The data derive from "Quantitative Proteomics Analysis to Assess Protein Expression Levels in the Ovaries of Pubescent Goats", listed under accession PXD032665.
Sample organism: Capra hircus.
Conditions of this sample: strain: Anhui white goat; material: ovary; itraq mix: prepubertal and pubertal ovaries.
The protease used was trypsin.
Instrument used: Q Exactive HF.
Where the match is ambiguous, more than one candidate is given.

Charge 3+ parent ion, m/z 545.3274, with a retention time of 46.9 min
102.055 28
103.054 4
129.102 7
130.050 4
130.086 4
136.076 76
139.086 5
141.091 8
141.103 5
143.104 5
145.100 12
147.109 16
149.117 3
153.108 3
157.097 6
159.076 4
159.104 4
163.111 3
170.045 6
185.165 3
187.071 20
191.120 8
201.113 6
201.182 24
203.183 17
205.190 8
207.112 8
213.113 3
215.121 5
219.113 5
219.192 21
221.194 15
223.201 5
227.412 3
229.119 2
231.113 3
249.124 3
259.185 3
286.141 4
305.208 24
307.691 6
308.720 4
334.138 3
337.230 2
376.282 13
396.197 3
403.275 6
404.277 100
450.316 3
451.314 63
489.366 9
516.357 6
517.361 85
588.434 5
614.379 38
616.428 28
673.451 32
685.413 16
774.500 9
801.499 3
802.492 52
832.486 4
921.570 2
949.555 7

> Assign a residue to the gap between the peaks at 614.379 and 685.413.
The gap equals 71.034 and corresponds to alanine (A), which has a residue mass of 71.037.

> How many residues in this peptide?
9 amino acid residues.

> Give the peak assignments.
451.314: y1, 614.379: y2, 307.691: y2++, 685.413: y3, 832.486: y4, 404.277: b1, 517.361: b2, 616.428: b3, 673.451: b4, 802.492: b5, 949.555: b6, 376.282: a1, 489.366: a2, 588.434: a3, 774.500: a5, 129.102: int VG-CO, 157.097: int VG, 159.076: int GE-CO, 187.071: int GE, 219.113: int FA, 334.138: int GEF, 102.055: Imm-E, 136.076: Imm-Y, 305.208: tag ion

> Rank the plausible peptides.
[iTRAQ8plex]-VLVGEFAYK[iTRAQ8plex], probability 99%